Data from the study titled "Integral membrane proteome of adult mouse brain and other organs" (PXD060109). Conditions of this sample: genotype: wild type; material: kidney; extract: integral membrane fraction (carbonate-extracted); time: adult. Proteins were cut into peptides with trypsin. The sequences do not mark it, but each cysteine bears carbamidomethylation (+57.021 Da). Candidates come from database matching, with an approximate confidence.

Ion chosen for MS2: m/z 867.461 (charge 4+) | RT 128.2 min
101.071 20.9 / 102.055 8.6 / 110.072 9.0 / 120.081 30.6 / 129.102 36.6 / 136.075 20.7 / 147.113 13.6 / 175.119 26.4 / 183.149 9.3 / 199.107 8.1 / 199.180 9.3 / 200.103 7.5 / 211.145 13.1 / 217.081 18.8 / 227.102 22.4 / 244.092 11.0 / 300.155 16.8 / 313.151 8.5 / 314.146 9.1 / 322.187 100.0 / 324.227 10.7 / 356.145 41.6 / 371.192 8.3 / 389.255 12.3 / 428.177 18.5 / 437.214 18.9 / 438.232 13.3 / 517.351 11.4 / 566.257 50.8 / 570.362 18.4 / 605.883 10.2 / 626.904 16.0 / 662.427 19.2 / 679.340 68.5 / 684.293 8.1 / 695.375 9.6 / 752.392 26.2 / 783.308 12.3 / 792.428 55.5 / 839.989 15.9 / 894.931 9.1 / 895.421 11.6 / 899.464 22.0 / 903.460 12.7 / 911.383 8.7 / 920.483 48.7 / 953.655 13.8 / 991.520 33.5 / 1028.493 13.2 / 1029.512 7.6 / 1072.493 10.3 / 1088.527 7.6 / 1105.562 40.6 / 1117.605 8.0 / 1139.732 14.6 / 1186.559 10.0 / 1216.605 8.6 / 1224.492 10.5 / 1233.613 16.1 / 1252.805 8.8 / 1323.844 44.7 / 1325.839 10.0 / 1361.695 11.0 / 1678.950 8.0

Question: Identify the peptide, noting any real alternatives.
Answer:
  KFLKPLLIGELAPEEPSQDGAQNAQLIEDFR (confidence 0.99)

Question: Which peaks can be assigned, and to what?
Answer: 101.07 -> imm. Q, 102.06 -> imm. E, 120.08 -> imm. F, 175.12 -> y1, 183.15 -> internal PL-28, 199.11 -> internal PE-28, 200.10 -> internal AQ, 211.15 -> internal PL, 227.10 -> internal PE, 244.09 -> internal QD, 300.16 -> internal IGE, 313.15 -> internal PSQ, 314.15 -> internal AQN, 322.19 -> y2, 324.23 -> internal PLL, 356.15 -> internal PEE, 371.19 -> internal GELA, 389.26 -> b3, 428.18 -> internal PSQD, 437.21 -> y3, 517.35 -> b4, 566.26 -> y4, 570.36 -> b10^2, 626.90 -> b11^2, 662.43 -> b12^2, 679.34 -> y5, 792.43 -> y6, 839.99 -> b15^2, 894.93 -> y16^2, 903.46 -> y7-17, 920.48 -> y7, 953.66 -> b8, 991.52 -> y8, 1072.49 -> y19^2, 1088.53 -> y9-17, 1105.56 -> y9, 1117.61 -> b21^2, 1216.61 -> y10-17, 1233.61 -> y10, 1252.81 -> b11, 1323.84 -> b12

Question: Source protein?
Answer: Fatty acid desaturase 3 (Fads3, Q9JJE7), residues 90 to 120.